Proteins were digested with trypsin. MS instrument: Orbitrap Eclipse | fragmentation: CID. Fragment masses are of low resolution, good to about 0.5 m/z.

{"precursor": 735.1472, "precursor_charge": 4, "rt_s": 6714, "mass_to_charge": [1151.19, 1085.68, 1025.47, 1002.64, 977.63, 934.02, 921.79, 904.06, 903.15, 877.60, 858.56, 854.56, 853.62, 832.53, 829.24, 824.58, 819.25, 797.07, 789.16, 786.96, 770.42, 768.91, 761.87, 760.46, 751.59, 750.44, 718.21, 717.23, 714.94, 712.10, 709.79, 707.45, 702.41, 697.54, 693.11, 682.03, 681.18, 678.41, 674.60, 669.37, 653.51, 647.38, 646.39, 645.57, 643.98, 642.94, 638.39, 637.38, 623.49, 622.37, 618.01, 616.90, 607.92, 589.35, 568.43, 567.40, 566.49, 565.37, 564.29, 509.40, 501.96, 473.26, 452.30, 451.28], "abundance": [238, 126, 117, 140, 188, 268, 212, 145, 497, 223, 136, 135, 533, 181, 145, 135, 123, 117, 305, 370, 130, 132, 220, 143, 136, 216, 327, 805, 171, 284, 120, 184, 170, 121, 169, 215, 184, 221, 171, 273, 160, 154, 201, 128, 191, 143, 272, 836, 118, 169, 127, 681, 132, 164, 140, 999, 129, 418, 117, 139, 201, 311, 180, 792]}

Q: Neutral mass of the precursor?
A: Mass (neutral) 2936.560 Da, computed as (m/z − 1.00728) × 4.

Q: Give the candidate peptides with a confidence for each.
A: [+304.2071]-GQVIDANMVEGTAYLSSFLWK[+304.2071], 99%

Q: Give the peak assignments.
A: 451.28 y1 +K[+304.2071], 637.38 y2 +W, 750.44 y3 +L, 789.16 y11++, 853.62 y12++ +E, 903.15 y13++ +V, 1025.47 y15++ +NM, 589.35 b3 +[+304.2071]-GQV, 702.41 b4 +I, 1002.64 b7 +DAN, 877.60 b14++, 934.02 b15++ +L, 977.63 b16++ +S, 1151.19 b19++ +SFL, 473.26 b2-NH3, 786.96 b13-H2O++, 709.79 b11++ or y9++, 760.46 y10++ or b12++, 452.30 y1 M+1, 638.39 y2 M+1, 751.59 y3 M+1

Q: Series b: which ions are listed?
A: b3, b4, b7, b14, b15, b16 and b19.

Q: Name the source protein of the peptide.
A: Alpha-methylacyl-CoA racemase (AMACR, Q9UHK6), residues 177 to 197.

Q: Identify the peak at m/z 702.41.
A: The ion b4 gives the peak at m/z 702.41; it corresponds to the first 4 residues (GQVI), charge 1+.

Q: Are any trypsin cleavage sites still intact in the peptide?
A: Count: 0.